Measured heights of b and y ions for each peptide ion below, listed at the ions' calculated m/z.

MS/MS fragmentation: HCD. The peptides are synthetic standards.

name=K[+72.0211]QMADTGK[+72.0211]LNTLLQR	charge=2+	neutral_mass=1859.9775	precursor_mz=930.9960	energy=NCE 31
   Product m/z       Relative            ion
       175.119            624             y1
       303.178            215             y2
       329.182            999             b2
       416.262            222             y3
       460.222            544             b3
       529.346             88             y4
       531.260             87             b4
       557.833             30          y9 2+
       616.303             36         b10 2+
       630.393             64             y5
       646.286             87             b5
       666.827             27         b11 2+
       744.436            277             y6
       747.334             38             b6
       804.356             40             b7
       857.520            325             y7
      1004.472             31             b8
      1057.636            120             y8
      1114.658            314             y9
      1117.556              6             b9
      1215.706            305            y10
      1231.599              2            b10
      1330.733            335            y11
      1401.770            351            y12
      1532.810            417            y13
      1660.869             36            y14

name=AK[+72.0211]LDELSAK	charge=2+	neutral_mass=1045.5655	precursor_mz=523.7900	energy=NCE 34
   Product m/z       Relative            ion
       147.113            135             y1
       218.150            102             y2
       272.160            377             b2
       305.182            242             y3
       315.161             15          b5 2+
       385.245             33             b3
       388.213             12          y7 2+
       418.266            109             y4
       488.271             86          y8 2+
       547.309            196             y5
       629.314             25             b5
       662.336            398             y6
       775.420            999             y7
       975.536             36             y8

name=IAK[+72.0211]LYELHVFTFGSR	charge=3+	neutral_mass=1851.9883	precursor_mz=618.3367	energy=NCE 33
   Product m/z       Relative            ion
       175.119            436             y1
       185.128            313             b2
       385.245            565             b3
       466.241            159             y4
       475.746            183          y8 2+
       532.288            119          y9 2+
       567.289            212             y5
       678.341            662         y11 2+
       714.357            953             y6
       734.883            493         y12 2+
       813.425            999             y7
       834.941            164         y13 2+
       950.484            728             y8
      1063.568            277             y9
      1192.611            190            y10
      1355.674            188            y11
      1468.758            146            y12

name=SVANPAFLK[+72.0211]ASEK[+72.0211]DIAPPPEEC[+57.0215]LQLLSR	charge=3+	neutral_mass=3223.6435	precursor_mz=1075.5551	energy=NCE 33
   Product m/z       Relative            ion
       175.119            999             y1
       187.108            766             b2
       258.145            341             b3
       262.151            255             y2
       372.188            390             b4
       375.235            577             y3
       469.241            233             b5
       488.319            415             y4
       540.278            512             b6
       616.378            212             y5
       687.346            340             b7
       729.462            397             y6
       800.430            293             b8
      1000.546            815             b9
      1071.583            440            b10
      1602.801            278            b14

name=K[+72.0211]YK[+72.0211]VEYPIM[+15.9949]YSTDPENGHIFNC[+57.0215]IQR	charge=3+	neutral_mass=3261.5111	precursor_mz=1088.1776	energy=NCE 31
   Product m/z       Relative            ion
       152.092              7          y2 2+
       175.119            124             y1
       303.178             68             y2
       364.187            371             b2
       416.262             19             y3
       478.242             39          b6 2+
       564.303            999             b3
       572.788             83          y9 2+
       576.292             20             y4
       583.311             44          b8 2+
       663.371            225             b4
       742.857             10         y12 2+
       792.414            164             b5
       832.400             32         b12 2+
       850.894             13         y14 2+
       955.477            132             b6
      1059.982             14         b16 2+
      1087.547             38             y8
      1106.001             26         y18 2+
      1144.568             72             y9
      1154.528             25         y19 2+
      1165.614             32             b8
      1236.060              4         y20 2+
      1480.678             17         b23 2+
      1599.733              7            y13

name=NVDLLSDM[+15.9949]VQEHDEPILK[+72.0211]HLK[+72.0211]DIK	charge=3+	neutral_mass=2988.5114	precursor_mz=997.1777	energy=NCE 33
   Product m/z       Relative            ion
       147.113            902             y1
       214.119            999             b2
       260.197            621             y2
       329.146            936             b3
       375.224            234             y3
       442.230            326             b4
       575.340            361             y4
       825.483            645             y6

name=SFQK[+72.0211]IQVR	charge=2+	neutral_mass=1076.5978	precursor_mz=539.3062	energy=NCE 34
   Product m/z       Relative            ion
       175.119            437             y1
       235.108            200             b2
       274.187            175             y2
       363.166             74             b3
       402.246            397             y3
       422.256             42          y6 2+
       515.330            632             y4
       563.282            114             b4
       715.446            846             y5
       843.505            999             y6

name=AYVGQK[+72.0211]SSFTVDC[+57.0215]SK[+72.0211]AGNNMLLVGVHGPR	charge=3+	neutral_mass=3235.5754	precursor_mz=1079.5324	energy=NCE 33
   Product m/z       Relative            ion
       175.119            246             y1
       235.108            766             b2
       272.172            110             y2
       329.193            443             y3
       334.176            103             b3
       391.198             50             b4
       466.252            507             y4
       519.256             49             b5
       565.320             51             y5
       622.342            999             y6
       682.367             37         y13 2+
       719.372             46             b6
       721.410            532             y7
       834.494            465             y8
       861.459             38         y16 2+
       947.578            368             y9
      1040.505             52             b9
      1078.619            145            y10
      1192.662            198            y11
      1306.705             99            y12
      1363.726            561            y13
      1434.763            397            y14
      1634.880            100            y15

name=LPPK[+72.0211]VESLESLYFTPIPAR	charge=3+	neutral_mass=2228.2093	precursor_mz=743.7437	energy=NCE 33
   Product m/z       Relative            ion
       175.119            280             y1
       211.144            189             b2
       277.176             64          y5 2+
       327.700             31          y6 2+
       343.209            326             y3
       468.774             41          b8 2+
       508.313             74             b4
       533.295             47          b9 2+
       553.346            999             y5
       576.811             43         b10 2+
       607.381            106             b5
       654.393            471             y6
       736.424            142             b6
       801.462            739             y7
       823.456            211             b7
       936.540            219             b8
       961.517             26         y16 2+
       964.525            496             y8
      1065.583            137             b9
      1077.609             39             y9
      1152.615            188            b10
      1164.641             61            y10
      1265.699             90            b11
      1428.762             37            b12